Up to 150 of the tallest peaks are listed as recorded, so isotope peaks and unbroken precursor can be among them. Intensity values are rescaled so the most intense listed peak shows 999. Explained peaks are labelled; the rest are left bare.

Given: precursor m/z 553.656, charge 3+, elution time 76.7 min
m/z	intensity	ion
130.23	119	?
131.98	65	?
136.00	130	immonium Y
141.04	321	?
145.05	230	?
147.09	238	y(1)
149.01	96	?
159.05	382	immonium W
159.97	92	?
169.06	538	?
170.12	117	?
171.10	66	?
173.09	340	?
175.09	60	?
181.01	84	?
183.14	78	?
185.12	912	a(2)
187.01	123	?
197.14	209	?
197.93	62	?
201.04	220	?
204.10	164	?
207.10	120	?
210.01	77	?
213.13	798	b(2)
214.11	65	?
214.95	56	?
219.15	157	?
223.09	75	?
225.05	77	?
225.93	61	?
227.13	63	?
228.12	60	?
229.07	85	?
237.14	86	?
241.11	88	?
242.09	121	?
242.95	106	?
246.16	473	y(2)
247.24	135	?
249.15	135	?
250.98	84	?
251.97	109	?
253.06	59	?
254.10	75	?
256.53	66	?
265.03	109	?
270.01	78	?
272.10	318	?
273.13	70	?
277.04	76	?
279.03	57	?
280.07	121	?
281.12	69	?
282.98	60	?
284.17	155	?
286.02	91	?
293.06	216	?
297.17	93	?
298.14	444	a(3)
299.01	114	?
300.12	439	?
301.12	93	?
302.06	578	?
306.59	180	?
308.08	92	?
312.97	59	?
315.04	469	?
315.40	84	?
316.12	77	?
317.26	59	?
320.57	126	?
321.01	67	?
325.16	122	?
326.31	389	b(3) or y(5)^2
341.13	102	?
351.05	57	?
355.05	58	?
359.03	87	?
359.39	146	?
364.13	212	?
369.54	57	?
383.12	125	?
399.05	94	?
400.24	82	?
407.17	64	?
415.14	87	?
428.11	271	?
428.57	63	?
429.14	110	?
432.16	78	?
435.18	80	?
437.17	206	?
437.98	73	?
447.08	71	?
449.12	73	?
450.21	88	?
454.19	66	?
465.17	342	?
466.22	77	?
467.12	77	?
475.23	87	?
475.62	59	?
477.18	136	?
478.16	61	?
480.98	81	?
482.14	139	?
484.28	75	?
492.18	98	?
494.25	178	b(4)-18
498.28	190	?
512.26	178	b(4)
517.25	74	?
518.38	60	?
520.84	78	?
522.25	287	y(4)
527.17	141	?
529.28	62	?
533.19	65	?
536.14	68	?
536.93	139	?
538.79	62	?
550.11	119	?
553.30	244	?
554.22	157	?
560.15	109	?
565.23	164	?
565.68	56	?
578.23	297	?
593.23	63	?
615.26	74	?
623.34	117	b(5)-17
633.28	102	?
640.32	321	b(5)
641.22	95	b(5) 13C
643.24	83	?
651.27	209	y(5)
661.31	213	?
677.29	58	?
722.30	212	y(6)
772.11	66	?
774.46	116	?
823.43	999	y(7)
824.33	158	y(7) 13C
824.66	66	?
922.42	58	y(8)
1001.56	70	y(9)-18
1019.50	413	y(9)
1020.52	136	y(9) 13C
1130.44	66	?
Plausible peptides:
1) IVLWQPVTAEYIVK 0.99
PTMs: none | Formula: C81H127N17O20 | Intensity explained: 32%

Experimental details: Enzymatic digestion was performed using trypsin. Acquired with HCD fragmentation. The fragment scans are low resolution (about ±0.5 m/z).